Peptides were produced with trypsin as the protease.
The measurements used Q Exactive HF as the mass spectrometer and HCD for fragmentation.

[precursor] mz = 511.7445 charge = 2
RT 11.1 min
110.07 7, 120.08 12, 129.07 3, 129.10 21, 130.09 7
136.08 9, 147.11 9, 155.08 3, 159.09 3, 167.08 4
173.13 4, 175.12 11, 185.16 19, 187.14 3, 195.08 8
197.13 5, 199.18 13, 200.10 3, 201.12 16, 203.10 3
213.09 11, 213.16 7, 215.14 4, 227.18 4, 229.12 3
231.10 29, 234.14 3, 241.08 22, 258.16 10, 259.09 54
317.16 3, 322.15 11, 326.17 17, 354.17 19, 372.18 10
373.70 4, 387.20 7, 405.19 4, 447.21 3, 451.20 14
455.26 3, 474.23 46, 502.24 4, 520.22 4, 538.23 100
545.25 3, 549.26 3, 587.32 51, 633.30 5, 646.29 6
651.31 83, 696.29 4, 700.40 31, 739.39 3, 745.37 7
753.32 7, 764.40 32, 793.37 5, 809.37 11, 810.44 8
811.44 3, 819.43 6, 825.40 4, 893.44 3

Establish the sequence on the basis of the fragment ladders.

The precursor m/z of 511.7445 at charge 2+ translates to a neutral mass of 1021.474 Da.

y ladder from the C-terminus, baseline water + proton = 19.018:
y1 175.12: +156.10 = R
y2 322.15: +147.03 = M(+15.99)
y3 451.20: +129.05 = E
y4 538.23: +87.03 = S
y5 651.31: +113.08 = L/I
y6 764.40: +113.09 = L/I
y7 893.44: +129.04 = E
From the last y ion up to MH+: 129.04 = E

From a start of one proton (1.007), the b ions read from the N-terminal end:
b2 259.09: +258.08 = perhaps E + E
b3 372.18: +113.09 = L/I

The sequence assigned to this spectrum is EEILSEM(ox)R, and its computed mass is 1021.475 Da. The steps do not tell L from I, so the letters chosen there are not shown by the ladders.

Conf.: confident, 99%
Annotation:
- int LS-CO, 173.13
- y1, 175.12
- int IL-CO, 199.18
- int LS, 201.12
- int IL, 227.18
- a2, 231.10
- b2-H2O, 241.08
- y2-CH4SO, 258.16
- b2, 259.09
- y5-H2O 2+, 317.16
- y2, 322.15
- b3-H2O, 354.17
- b3, 372.18
- y6-H2O 2+, 373.70
- y3-CH4SO, 387.20
- y3, 451.20
- y4-CH4SO, 474.23
- y4-H2O, 520.22
- y4, 538.23
- y5-CH4SO, 587.32
- y5-H2O, 633.30
- y5, 651.31
- y6-CH4SO, 700.40
- y6, 764.40
- y7, 893.44